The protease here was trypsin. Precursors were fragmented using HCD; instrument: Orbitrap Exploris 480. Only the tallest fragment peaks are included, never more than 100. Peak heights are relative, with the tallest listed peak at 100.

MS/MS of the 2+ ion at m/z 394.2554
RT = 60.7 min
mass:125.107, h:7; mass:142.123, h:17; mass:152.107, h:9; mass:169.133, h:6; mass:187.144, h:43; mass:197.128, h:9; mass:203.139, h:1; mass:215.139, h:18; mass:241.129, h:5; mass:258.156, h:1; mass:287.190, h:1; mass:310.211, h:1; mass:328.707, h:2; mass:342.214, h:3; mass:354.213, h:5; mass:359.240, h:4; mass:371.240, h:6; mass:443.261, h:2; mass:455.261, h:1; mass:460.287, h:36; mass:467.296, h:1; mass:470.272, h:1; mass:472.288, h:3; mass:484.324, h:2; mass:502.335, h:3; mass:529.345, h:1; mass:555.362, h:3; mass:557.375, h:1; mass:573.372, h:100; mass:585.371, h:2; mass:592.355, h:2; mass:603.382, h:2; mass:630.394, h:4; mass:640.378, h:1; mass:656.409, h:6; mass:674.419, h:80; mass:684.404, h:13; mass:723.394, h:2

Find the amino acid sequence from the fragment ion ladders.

The precursor sits at m/z 394.2554 with charge 2+, so the neutral mass is 786.496 Da.

y series read C-terminus first; origin at water plus a proton (19.018):
y2 203.139: +184.121 = a gap, perhaps A + L/I
y3 359.240: +156.101 = R
y4 460.287: +101.047 = T
y5 573.372: +113.085 = L/I
y6 674.419: +101.047 = T
Delta mass, final y ion to intact peptide (MH+): 113.08 = L/I

b series, reading in from the N-terminus, initial value a proton (1.007):
b2 215.139: +214.132 = a gap, perhaps L/I + T
b 585.371: +370.232 = an open gap
Going from the last b ion to the whole peptide (MH+ minus water): 184.12 = a gap, perhaps A + L/I

Putting the steps together: LTLTR[gap 184.121]. This is not a full sequence. I and L are not distinguished.

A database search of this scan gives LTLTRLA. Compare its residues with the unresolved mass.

184.121 Da is LA, whose residues add up to 184.121.
Whole peptide: calculated 786.496 Da, measured 786.496.

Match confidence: 0.99
Peak labels:
a2	187.144
b2-H2O	197.128
y2	203.139
b2	215.139
internal TR	258.156
y5²⁺	287.190
b3-H2O	310.211
y6-H2O²⁺	328.707
y3-NH3	342.214
y3	359.240
internal LTR	371.240
y4-NH3	443.261
y4	460.287
internal TLTR	472.288
internal LTRL	484.324
y5-H2O	555.362
a5	557.375
y5	573.372
b5	585.371
y6-H2O	656.409
y6	674.419